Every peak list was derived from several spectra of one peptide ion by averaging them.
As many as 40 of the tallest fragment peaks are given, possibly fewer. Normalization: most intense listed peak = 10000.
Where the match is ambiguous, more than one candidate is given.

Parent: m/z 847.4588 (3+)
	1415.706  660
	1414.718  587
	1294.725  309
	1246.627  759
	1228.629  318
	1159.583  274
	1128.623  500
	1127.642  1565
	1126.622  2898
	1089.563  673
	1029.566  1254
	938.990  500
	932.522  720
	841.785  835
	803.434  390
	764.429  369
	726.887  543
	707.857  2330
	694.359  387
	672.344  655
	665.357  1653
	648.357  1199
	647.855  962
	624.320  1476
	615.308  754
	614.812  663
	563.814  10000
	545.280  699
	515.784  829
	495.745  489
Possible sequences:
- PDHLAVAVDAVASPAPPPAVPAPQPR (90%)
Modified residues: none; Molecular formula: C115H182N32O33; Theoretical neutral mass: 2539.3547 Da; Explained intensity: 84%; Backbone bonds with an ion: 10 of 25
Assigned peaks:
m/z 563.814: y11^2+
m/z 614.812: b13-H2O^2+
m/z 615.308: b6-H2O
m/z 647.855: y13^2+
m/z 648.357: y13^2+ iso1
m/z 665.357: y6
m/z 672.344: b14^2+
m/z 707.857: b15^2+
m/z 726.887: y15^2+
m/z 764.429: y7
m/z 803.434: b8
m/z 841.785: prec-NH3^3+
m/z 932.522: y9
m/z 1029.566: y10
m/z 1126.622: y11
m/z 1127.642: y11 iso1
m/z 1159.583: b12
m/z 1228.629: b13-H2O
m/z 1246.627: b13
m/z 1294.725: y13
m/z 1414.718: b15
m/z 1415.706: b15 iso1

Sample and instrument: Species sampled: Zea mays. Precursors were fragmented using CID.